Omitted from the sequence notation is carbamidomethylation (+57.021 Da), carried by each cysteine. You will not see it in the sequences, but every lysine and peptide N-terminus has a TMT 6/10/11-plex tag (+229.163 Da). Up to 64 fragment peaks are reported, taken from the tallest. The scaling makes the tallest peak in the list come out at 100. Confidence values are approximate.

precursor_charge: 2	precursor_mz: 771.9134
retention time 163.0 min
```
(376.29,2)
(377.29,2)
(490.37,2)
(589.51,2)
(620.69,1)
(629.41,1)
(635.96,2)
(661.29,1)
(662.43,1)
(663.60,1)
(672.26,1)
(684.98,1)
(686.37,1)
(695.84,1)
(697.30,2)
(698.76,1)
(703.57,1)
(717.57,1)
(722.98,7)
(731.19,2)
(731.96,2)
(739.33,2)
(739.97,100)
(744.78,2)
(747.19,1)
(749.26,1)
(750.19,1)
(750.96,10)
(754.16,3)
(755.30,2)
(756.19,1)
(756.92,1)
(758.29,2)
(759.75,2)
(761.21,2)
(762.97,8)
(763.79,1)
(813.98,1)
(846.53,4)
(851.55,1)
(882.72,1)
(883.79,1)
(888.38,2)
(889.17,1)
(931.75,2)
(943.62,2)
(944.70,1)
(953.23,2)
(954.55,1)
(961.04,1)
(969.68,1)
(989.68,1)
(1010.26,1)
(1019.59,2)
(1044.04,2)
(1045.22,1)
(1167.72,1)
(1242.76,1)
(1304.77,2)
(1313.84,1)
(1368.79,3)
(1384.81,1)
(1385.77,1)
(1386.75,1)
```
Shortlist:
1) FLVQEIM(ox)FDR 0.90
Modified residues: oxidation on M7; Error: +0.5 ppm; Intensity explained: 9%; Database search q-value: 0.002; Source protein: Condensin-2 complex subunit D3 (NCAPD3, P42695); Position in protein: 443-452; Neutral mass: 1541.812 Da
Peak identities: 697.30 [y5] | 589.51 [b3] | 846.53 [b5] | 1368.79 [b9] | 762.97 [precursor-18^2]

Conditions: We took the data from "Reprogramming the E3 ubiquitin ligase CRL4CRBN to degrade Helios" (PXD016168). The sample analysed here came from Homo sapiens. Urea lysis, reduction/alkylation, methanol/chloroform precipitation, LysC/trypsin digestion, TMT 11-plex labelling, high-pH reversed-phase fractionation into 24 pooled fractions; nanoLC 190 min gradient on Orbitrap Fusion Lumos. Sample conditions: run type: fraction series; strain: Jurkat; material: cells; health: T-cell acute lymphoblastic leukemia cell line; time: 4 hours; tmt channels: vehicle (DMSO) x3, ALV1 1 µM, ALV2 1 µM; fraction: 11. The protease here was trypsin. Data were collected with CID fragmentation on Orbitrap Fusion Lumos. Expect fragment mass errors of up to 0.5 m/z.